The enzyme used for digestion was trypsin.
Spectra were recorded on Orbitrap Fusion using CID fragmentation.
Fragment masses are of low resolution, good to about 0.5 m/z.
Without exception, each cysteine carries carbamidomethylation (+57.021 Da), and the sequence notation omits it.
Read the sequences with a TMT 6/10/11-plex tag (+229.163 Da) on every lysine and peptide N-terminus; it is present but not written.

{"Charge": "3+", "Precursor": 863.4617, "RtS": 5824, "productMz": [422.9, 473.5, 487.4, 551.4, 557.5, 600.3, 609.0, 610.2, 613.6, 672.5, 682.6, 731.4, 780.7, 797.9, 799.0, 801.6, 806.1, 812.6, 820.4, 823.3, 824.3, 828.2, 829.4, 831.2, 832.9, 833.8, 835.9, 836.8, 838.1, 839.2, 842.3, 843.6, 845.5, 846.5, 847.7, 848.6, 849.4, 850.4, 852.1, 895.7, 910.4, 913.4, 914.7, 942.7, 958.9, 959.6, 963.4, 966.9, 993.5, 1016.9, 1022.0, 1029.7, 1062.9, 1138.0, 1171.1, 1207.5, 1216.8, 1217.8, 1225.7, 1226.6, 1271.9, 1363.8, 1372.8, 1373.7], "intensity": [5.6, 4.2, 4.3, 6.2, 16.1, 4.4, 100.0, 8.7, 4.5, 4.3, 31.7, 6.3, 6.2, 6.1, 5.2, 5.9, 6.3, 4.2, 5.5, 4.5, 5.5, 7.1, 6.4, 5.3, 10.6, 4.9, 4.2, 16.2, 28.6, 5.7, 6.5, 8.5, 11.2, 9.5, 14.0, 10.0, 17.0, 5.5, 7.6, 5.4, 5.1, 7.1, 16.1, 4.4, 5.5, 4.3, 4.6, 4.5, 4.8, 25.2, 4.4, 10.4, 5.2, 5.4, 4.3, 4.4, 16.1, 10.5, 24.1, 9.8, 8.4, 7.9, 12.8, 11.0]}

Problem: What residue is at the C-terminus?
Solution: Arginine (R)

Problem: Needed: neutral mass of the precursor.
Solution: The m/z less the proton mass (1.00728), all multiplied by 3, is 2587.363 Da.

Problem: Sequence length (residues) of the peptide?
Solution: Its length is 19 residues.

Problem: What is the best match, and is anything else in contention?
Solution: AKGEEQDFPVDLEDTIAPR (prob. 99%)

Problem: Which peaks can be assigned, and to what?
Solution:
b4²⁺	422.9
b5²⁺	487.4
y5	557.5
b7²⁺	609.0
y11²⁺	613.6
y6	672.5
b8²⁺	682.6
b10²⁺	780.7
y7	801.6
b11²⁺	838.1
y8	914.7
b14²⁺	1016.9
y9	1029.7
b7	1216.8
b7 isotope	1217.8
y11	1225.7
y11 isotope	1226.6
b8	1363.8
y12	1372.8
y12 isotope	1373.7

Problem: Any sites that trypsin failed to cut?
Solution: Yes: after K2 (1 in all).

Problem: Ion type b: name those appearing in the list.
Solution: b4, b5, b7, b8, b10, b11 and b14.